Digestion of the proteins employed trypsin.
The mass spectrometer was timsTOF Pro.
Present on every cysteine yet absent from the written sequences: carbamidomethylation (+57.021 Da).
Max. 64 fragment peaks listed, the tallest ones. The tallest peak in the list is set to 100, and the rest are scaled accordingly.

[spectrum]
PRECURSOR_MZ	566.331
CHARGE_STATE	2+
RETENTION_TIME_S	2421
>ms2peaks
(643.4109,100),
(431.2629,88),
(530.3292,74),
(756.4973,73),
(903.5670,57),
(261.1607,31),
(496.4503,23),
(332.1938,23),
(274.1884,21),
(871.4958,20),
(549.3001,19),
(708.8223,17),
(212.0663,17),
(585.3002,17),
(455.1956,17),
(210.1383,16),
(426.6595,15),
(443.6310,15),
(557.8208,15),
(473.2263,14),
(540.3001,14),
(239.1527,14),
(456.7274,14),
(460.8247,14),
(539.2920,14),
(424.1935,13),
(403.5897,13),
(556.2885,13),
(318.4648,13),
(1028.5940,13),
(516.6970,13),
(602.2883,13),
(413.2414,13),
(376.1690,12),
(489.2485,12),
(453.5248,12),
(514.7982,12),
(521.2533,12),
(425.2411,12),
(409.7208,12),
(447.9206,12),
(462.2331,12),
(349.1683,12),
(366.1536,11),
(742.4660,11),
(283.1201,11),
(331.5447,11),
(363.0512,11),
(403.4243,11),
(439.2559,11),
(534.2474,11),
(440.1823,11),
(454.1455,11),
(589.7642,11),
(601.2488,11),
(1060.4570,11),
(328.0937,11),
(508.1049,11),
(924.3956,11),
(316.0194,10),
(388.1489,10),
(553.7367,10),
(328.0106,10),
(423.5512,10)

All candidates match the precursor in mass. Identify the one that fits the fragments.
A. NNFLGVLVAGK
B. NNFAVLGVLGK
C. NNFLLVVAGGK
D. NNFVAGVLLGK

NNFLLVVAGGK, labeled C.

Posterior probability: 99%
Fragment matches:
212.0663  b2-NH3
261.1607  y3
332.1938  y4
376.1690  b3
431.2629  y5
489.2485  b4
530.3292  y6
557.8208  prec-NH3²⁺
585.3002  b5-NH3
643.4109  y7
756.4973  y8
871.4958  b8
903.5670  y9